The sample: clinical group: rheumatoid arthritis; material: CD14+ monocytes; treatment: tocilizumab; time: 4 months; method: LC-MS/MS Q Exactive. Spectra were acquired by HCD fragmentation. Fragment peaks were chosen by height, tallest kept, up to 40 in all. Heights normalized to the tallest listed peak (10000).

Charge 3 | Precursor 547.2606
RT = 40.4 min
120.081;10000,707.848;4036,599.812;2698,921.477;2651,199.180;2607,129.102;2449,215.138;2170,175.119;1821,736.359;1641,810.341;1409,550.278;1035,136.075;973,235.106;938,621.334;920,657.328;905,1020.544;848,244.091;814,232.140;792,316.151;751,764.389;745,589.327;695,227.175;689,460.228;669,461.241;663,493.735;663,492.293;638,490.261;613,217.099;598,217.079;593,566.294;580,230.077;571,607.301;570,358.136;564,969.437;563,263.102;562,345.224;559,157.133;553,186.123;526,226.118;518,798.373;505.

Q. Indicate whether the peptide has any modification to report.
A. No modifications to list.

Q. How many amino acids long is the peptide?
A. Residues: 14.

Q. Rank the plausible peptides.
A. FDNDQVGKDEFLGR
Estimated probability: 0.99

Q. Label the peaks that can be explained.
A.
120.081: Imm-F
921.477: y(8)
175.119: y(1)
736.359: y(6)
235.106: a(2)
621.334: y(5)
1020.544: y(9)
244.091: internal-DQ
232.140: y(2)
461.241: y(8)^2
492.293: y(4)
566.294: y(10)-NH3^2
230.077: internal-DN
358.136: internal-NDQ
263.102: b(2)
345.224: y(3)
186.123: internal-GK

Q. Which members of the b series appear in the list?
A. b2.

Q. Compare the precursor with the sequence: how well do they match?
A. Calculation gives m/z 547.2619, hence an error of -2.3 ppm.

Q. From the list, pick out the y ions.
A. y1, y2, y3, y4, y5, y6, y8 and y9.

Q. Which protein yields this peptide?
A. Myoferlin (MYOF, Q9NZM1), residues 1216 to 1229.